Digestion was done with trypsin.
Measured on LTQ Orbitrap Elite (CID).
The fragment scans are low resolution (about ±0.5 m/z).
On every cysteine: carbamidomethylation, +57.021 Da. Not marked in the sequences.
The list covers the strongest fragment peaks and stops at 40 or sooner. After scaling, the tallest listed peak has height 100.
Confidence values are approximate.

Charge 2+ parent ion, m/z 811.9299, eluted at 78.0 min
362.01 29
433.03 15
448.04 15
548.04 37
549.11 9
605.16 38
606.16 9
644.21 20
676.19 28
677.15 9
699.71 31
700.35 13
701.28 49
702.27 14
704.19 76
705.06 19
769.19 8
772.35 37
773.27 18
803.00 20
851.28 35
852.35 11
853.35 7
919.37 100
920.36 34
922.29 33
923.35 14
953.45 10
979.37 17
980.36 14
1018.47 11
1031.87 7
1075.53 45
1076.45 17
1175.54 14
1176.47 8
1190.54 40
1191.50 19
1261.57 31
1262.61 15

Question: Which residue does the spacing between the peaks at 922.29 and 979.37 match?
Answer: The spacing of 57.08 matches glycine (G), whose residue mass is 57.02.

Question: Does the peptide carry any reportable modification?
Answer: Yes, the peptide has cyclisation to pyroglutamate on the N-terminus.

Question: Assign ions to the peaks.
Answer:
b3 362.01
b4 433.03
y4 448.04
b5 548.04
b5 isotope 549.11
b6 605.16
b6 isotope 606.16
y6 644.21
a7 676.19
y14²⁺ 699.71
y7 701.28
y7 isotope 702.27
b7 704.19
b7 isotope 705.06
y8 772.35
y8 isotope 773.27
parent-H2O²⁺ 803.00
b8 851.28
b8 isotope 852.35
y9 919.37
y9 isotope 920.36
b9 922.29
b9 isotope 923.35
b10 979.37
y10 1018.47
y11 1075.53
b12 1175.54
b12 isotope 1176.47
y12 1190.54
y12 isotope 1191.50
y13 1261.57
y13 isotope 1262.61

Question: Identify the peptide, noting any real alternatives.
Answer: {"[-17.0265]-QLHADGVFAGPVSLTK": 0.99}